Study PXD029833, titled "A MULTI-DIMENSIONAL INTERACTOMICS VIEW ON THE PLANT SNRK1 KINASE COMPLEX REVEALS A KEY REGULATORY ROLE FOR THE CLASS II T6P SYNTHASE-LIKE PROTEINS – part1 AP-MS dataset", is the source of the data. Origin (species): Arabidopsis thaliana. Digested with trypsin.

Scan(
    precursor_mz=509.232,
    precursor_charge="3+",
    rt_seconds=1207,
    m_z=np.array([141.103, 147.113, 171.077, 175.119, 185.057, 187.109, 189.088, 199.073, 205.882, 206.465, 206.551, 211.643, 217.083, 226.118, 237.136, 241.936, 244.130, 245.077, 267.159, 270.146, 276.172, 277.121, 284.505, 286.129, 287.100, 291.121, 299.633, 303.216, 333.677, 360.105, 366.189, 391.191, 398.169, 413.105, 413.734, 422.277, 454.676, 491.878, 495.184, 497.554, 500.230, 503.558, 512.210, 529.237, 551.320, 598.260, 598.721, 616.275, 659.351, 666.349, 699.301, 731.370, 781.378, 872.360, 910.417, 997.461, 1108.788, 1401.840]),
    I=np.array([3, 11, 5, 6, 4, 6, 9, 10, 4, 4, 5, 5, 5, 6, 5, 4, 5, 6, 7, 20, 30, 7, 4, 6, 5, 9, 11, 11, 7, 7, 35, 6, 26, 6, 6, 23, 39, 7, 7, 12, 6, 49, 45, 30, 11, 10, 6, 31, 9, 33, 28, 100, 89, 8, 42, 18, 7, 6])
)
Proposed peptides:
  KDGNNSEDDEFKK (prob. 99%)
Molecular formula: C62H96N18O27
Intensity explained: 62%
Bonds covered: 9 of 12
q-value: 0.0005
Precursor neutral mass: 1524.674 Da
Order taken from the database: G3-N5, F11-K12
Assigned peaks: 147.113 -> y1, 189.088 -> int SE-CO, 199.073 -> int SE-H2O, 211.643 -> y3^2, 217.083 -> int SE, 226.118 -> b2-H2O, 244.130 -> b2, 245.077 -> int ED, 267.159 -> y4-H2O^2, 276.172 -> int FK, 277.121 -> int EF, 287.100 -> int DGN, 299.633 -> b6-H2O^2, 333.677 -> y5^2, 360.105 -> int EDD, 391.191 -> y6^2, 398.169 -> b4-NH3, 422.277 -> y3, 503.558 -> p-NH3^3, 512.210 -> b5-NH3, 529.237 -> b5, 551.320 -> y4, 598.260 -> b6-H2O, 616.275 -> b6, 666.349 -> y5, 699.301 -> y12^2, 781.378 -> y6, 910.417 -> y7, 997.461 -> y8